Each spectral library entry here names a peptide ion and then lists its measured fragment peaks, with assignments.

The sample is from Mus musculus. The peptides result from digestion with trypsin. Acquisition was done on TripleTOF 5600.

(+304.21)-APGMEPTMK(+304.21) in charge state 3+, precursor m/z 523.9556
104.054 7.5 M immonium
110.071 7.3
134.993 7.3
139.089 7.0
141.092 13.5
143.102 17.7
145.098 4.4
145.110 11.7
147.108 15.6
155.080 12.5
157.101 8.1
158.082 11.7
160.088 100.0
162.094 25.5
163.113 6.2
166.101 10.4
171.058 4.4
171.111 10.6
172.121 8.9
181.097 6.2
188.148 4.4
199.109 5.2
201.183 38.2
203.183 13.3
205.189 8.4
217.176 25.5
219.195 35.1
221.193 13.0
223.199 7.0
229.182 5.2
303.201 4.7
304.232 9.9
305.210 5.4
305.211 14.4 whole tag
317.205 14.1
321.206 11.2
321.217 8.4
322.214 4.6
323.221 35.4
347.256 8.3
376.249 76.4 b1
387.170 7.0
415.165 10.3 internal PGME
419.249 6.9
424.233 4.4
439.194 5.4
441.214 6.5
451.318 30.4 y1
530.321 22.6 b3
530.338 10.2
532.346 6.2
582.359 25.5 y2
633.358 5.7
633.377 5.1
661.359 17.0 b4
683.402 11.7 y3
693.395 10.4
727.199 44.4
729.434 5.9
780.446 9.1 y4
780.475 12.1
790.408 13.5 b5
1046.426 5.9
1046.586 7.5
Match probability: 99%

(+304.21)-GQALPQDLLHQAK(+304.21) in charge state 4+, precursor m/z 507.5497
110.070 27.1 H immonium
136.075 16.4
141.102 4.7
143.101 10.9
145.098 7.7
145.110 7.8
147.106 5.5
155.093 4.3
159.103 5.9
160.087 12.0
161.109 4.3
162.095 7.7
171.059 5.1
175.120 4.5
198.123 4.5 internal PQ-CO
201.182 32.7
203.182 5.9
217.134 5.3
219.192 17.0
221.193 5.6
226.118 10.6 internal PQ
233.135 4.4
244.095 8.0 internal QD
251.150 7.0 internal LH
266.125 9.1 internal HQ
305.210 10.7
305.211 9.7 whole tag
324.117 4.7
341.147 43.1 internal PQD
357.181 7.1 internal QDL
362.235 30.2 b1
365.222 7.6
376.248 10.0
379.260 11.9
426.235 9.1
451.317 23.1 y1
454.230 18.2 internal LPQD
462.298 21.8 a2
485.315 7.0
489.289 4.9
490.293 100.0 b2
513.307 12.4 y11+++
522.357 33.8 y2
533.334 21.1 a3
539.334 4.2
561.331 86.0 b3
567.314 5.7 internal PQDLL
569.294 5.3
632.401 7.6 y3-H2O
633.389 10.5 y3-NH3
650.417 12.6 y3
674.415 7.0 b4
704.375 11.1 internal PQDLLH
757.428 8.7
787.476 19.9 y4
832.431 5.7
870.509 4.8
900.563 4.5 y5
1013.643 6.0 y6
1085.586 5.2
1128.683 4.4
1239.714 4.5 y8-NH3
1335.784 4.4 y9-H2O
1353.784 19.6 y9
Match probability: 99%

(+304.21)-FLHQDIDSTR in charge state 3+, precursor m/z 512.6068
110.072 52.8 H immonium
112.086 6.3 R-NH3 immonium
139.087 8.1
141.094 13.0
143.103 11.7
145.098 7.8
145.112 6.7
147.110 11.7
153.112 9.9
155.089 5.7
157.098 8.8
158.081 19.8
158.094 9.9 y1-NH3
160.088 100.0
161.113 6.7
162.095 29.5
163.113 10.6
166.102 13.2
170.117 6.4
171.059 5.3
172.124 11.3
174.130 5.6
175.118 12.4 y1
201.124 5.3
201.182 18.1
203.185 11.4
205.192 8.2
219.197 12.7
251.152 5.3
259.144 6.0 y2-NH3
304.225 8.5
305.202 4.9
305.215 9.6 whole tag
317.204 11.7
323.225 6.7
340.156 5.3
362.227 5.3
363.190 5.3
363.205 18.8 y3
424.283 12.9 a1
451.317 9.5
452.278 59.2 b1
473.259 4.9 b5++
478.225 9.5 y4
506.279 7.4
516.311 5.7
537.361 8.6 a2
563.298 10.6
563.332 6.8
565.365 27.0 b2
591.314 12.1 y5
647.373 12.0
666.393 8.8
676.401 7.0
701.417 5.0
703.431 5.8
706.333 16.0 y6
746.450 5.3
763.438 7.0
763.450 8.1
817.398 6.4
834.398 17.7 y7
860.492 6.4
936.422 5.0
Match probability: 99%

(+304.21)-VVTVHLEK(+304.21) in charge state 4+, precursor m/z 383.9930
110.069 100.0 H immonium
110.084 3.8
129.101 5.3
138.063 4.6
138.610 4.5
141.092 8.1
143.099 15.3
143.109 11.3
145.096 10.9
145.107 10.5
147.106 13.2
149.115 4.5
152.606 7.0
153.108 69.0
159.102 6.0
160.086 13.2
162.091 6.9
163.110 8.8
164.116 9.8
166.059 6.2
171.147 4.0
173.126 12.9
178.132 9.2
183.110 7.0
186.150 7.1
188.150 16.7
190.148 4.5
192.158 5.0
199.142 4.1
201.182 52.1
203.184 11.6
205.191 4.5
209.139 6.6
219.191 20.8
220.107 6.2
221.193 4.6
223.154 23.9
233.130 4.8
237.132 15.6
251.149 16.5
276.144 7.8
282.181 4.3
304.218 4.3
304.231 5.0
305.208 15.8
320.171 4.9 internal TVH-H2O
321.217 4.5
338.181 19.3 internal TVH
350.221 4.1
362.179 12.0
376.280 7.6
401.238 4.9
404.276 37.4 b1
409.259 6.8
437.250 4.0 internal VTVH
441.211 4.8
451.316 24.9 y1
562.348 11.3 y2-H2O
580.362 24.4 y2
612.321 4.1
693.443 28.7 y3
830.488 5.3
830.503 15.8 y4
830.510 5.8
Match probability: 98%